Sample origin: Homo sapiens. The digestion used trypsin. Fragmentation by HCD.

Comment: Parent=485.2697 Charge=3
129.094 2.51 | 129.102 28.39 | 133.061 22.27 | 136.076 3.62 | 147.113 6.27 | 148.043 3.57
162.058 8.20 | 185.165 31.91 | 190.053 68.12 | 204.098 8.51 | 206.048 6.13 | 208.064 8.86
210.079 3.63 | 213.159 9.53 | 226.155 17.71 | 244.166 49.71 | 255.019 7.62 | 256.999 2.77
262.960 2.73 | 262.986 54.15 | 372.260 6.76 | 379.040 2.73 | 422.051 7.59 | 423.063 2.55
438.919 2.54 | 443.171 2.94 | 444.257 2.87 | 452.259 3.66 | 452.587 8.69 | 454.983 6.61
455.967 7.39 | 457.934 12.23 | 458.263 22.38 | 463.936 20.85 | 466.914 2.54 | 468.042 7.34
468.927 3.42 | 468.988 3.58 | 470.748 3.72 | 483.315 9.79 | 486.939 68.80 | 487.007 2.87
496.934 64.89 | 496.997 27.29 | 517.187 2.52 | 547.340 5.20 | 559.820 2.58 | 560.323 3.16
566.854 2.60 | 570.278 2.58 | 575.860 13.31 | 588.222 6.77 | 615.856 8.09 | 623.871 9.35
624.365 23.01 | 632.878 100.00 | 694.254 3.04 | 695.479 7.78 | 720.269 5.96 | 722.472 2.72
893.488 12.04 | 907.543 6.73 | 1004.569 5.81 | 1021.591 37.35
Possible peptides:
* [Acetyl]-M[Oxidation]NGQNRPLIKPK (99%)
Calculated monoisotopic mass: 1452.7871 Da
Bond coverage: 8 of 11
Order not shown by the fragments: N5-R6, P7-I9
Assigned peaks:
632.878 → y11²⁺
190.053 → b1
244.166 → y2
129.102 → y1-H2O
624.365 → y11-NH3²⁺
463.936 → prec-CH4SO³⁺
226.155 → y2-H2O
575.860 → y10²⁺
483.315 → y8²⁺
162.058 → a1
695.479 → y6
372.260 → y3
147.113 → y1
547.340 → y9²⁺